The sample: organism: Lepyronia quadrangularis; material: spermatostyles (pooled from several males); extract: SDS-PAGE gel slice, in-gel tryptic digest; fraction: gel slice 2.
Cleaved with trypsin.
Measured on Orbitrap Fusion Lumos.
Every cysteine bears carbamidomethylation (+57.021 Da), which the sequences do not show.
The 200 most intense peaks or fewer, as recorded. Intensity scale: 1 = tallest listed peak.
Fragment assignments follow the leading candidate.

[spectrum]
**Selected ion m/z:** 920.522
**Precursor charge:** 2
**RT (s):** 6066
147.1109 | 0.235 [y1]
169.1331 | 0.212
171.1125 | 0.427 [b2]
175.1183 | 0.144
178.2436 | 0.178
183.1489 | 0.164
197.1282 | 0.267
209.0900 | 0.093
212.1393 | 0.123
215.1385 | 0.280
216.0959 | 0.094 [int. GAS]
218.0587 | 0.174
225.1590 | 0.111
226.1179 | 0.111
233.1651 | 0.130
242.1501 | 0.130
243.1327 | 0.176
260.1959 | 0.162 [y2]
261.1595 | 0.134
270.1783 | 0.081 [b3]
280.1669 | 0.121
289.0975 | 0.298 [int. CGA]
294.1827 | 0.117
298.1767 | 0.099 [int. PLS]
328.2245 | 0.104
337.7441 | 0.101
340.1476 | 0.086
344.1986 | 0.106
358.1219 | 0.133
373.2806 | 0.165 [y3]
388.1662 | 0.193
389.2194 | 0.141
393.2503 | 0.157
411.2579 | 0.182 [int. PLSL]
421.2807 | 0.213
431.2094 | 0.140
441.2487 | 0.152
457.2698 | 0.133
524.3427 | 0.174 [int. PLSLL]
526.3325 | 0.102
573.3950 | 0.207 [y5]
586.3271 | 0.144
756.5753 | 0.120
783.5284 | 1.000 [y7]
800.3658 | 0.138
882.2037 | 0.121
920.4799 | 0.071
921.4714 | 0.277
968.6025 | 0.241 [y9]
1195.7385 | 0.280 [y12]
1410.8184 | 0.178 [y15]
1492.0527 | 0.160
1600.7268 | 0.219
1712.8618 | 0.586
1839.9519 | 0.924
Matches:
#1 VAVCGASGGIGQPLSLLLK: very high, 99%
Modified residues: only the fixed ones
Formula: C81H142N22O24S
Theoretical neutral mass: 1839.0288 Da
Explained intensity: 35%
Bond coverage: 10 of 18
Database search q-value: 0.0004
Measured neutral mass: 1839.029 Da